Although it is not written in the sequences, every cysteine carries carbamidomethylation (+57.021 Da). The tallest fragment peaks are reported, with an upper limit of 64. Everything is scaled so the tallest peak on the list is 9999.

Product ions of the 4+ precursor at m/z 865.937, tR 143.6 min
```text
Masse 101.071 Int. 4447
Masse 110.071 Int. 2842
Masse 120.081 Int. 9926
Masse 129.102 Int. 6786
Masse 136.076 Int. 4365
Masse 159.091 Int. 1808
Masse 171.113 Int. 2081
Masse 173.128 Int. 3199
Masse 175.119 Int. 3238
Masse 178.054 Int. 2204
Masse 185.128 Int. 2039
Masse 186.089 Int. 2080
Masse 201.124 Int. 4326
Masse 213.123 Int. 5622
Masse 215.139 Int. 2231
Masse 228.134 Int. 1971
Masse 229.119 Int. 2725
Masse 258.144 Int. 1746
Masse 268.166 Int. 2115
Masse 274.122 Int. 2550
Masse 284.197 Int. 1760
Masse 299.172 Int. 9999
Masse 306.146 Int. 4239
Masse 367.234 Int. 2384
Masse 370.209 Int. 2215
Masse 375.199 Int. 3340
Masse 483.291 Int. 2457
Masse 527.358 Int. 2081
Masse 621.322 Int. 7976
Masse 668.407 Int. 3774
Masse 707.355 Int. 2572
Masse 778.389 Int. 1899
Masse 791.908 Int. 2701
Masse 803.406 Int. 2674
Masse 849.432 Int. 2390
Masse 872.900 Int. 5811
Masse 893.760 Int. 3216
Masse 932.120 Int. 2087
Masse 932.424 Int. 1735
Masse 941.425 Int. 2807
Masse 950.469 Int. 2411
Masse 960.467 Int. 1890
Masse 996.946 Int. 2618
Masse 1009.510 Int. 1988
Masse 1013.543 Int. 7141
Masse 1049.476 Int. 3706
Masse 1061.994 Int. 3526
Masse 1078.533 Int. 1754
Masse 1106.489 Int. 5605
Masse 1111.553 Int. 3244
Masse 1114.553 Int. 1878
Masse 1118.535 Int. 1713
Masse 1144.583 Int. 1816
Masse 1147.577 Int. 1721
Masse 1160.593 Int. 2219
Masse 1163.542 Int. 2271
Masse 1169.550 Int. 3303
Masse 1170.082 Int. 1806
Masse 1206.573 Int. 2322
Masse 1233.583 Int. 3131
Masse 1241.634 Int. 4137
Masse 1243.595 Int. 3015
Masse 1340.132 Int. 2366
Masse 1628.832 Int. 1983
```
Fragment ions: 175.119: y1 +R, 375.199: y3 +AE, 1049.476: y9, 1106.489: y10 +G, 872.900: y16++, 941.425: y17++ +H, 1061.994: y19++ +LQ, 1118.535: y20++ +L, 1233.583: y22++ +ET, 1340.132: y25++ +GGV, 893.760: y25+++, 960.467: y27+++ +SL, 171.113: b2 +LG, 299.172: b3 +Q, 483.291: b5 +LA, 932.424: y17-H2O++, 996.946: y18-NH3++, 228.134: internal-LGG, 258.144: internal-AVS, 284.197: internal-LAV, 370.209: internal-GQLA, 101.071: Q immonium, 110.071: H immonium
Top candidate: LGQLAVSLGGVETLLQHPATMTHGPMIMSDAER
Assignment confidence: good, 90%
Not ruled out: nothing close
Explained intensity: 36%
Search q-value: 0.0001
Observed mass: 3459.719 Da
Apparently also in the isolation window: SAFAGFGGFKPTQTSTPLFTGGFFK, charge 3, m/z 866.77; its peaks: 306.146: b3, 803.406: y7, 1013.543: y9, 1628.832: y15

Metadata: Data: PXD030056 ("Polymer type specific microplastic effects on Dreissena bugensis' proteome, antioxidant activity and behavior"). Species sampled: Dreissena rostriformis bugensis. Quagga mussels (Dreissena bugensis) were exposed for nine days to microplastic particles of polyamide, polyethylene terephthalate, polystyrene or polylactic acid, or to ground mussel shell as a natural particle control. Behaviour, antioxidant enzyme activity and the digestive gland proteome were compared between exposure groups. Sample conditions: material: digestive gland. Digestion enzyme: trypsin. The measurements were made on Q Exactive HF-X.